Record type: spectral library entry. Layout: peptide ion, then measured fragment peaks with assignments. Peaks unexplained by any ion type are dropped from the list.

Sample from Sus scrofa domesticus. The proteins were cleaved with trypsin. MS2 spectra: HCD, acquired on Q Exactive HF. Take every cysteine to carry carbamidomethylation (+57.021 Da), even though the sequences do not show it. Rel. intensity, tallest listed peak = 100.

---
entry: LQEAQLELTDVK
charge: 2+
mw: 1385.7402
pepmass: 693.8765
peakList:
  129.103: 46  # y1-H2O
  147.113: 32  # y1
  225.123: 28  # b2-NH3
  242.151: 100  # b2
  246.182: 47  # y2
  371.194: 48  # b3
  575.339: 48  # y5
  945.521: 35  # y8
  1016.551: 35  # y9
  1145.583: 57  # y10
ID confidence: high